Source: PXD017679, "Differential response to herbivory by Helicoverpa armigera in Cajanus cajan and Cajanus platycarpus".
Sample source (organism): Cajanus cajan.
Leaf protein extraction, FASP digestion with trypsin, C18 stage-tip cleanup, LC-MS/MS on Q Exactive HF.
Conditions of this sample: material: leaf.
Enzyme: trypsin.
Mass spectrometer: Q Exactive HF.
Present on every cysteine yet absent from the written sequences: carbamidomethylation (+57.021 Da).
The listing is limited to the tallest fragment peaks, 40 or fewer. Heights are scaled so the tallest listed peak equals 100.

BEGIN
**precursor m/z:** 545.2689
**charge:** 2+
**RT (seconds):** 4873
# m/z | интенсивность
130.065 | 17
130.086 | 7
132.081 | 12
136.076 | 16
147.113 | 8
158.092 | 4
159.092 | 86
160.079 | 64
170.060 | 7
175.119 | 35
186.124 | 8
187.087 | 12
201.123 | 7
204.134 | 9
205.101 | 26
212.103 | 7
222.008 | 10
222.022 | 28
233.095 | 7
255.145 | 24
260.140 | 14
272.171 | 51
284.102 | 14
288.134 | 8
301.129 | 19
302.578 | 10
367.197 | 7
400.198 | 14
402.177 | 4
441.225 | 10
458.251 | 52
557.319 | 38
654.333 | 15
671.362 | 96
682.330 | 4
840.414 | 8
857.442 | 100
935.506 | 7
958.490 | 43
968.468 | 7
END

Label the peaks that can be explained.
175.119 y1; 272.171 y2; 458.251 y3; 557.319 y4; 671.362 y5; 857.442 y6; 958.490 y7; 233.095 b2; 158.092 y1-NH3; 255.145 y2-NH3; 441.225 y3-NH3; 654.333 y5-NH3; 840.414 y6-NH3; 205.101 a2; 260.140 int. TW-CO; 288.134 int. TW; 301.129 int. WN; 400.198 int. WNV; 402.177 int. TWN; 159.092 immonium W

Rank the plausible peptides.
  MTWNVWPR: very strong

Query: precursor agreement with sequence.
Since the calculated m/z is 545.2686, the error works out to +0.6 ppm.

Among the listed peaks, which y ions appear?
y1, y2, y3, y4, y5, y6 and y7.